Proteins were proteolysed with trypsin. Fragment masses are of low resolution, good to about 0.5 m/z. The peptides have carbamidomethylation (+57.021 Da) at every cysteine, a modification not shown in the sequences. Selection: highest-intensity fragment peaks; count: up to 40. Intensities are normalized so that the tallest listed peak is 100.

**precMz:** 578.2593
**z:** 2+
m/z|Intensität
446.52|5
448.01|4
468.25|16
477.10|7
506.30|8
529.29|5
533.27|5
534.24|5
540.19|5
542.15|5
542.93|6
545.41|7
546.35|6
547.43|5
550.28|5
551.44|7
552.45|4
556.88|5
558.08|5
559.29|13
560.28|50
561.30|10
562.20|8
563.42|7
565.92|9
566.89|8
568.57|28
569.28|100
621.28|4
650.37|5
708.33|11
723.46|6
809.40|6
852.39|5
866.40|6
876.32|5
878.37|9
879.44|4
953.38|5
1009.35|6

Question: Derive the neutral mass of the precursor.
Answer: Computed: 1154.504 Da. Method: (m/z − 1.00728) × 2.

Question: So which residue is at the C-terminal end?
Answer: K, lysine.

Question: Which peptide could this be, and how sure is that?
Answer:
1. DSSGTSDPYVK	0.99

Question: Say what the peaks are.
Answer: {"506.30": "y_4", "621.28": "y_5", "708.33": "y_6", "809.40": "y_7", "866.40": "y_8", "953.38": "y_9", "1009.35": "b_10", "468.25": "y_9-H2O++", "569.28": "precursor-H2O++"}

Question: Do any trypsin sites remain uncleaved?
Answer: No missed sites.

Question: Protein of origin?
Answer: C2 domain-containing protein (A0A8W8I783), residues 235 to 245; number of other genes with the same peptide: 1.

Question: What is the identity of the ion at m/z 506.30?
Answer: m/z 506.30 is due to y_4, that is, the last 4 residues (PYVK), charge 1+.

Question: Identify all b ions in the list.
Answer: b10.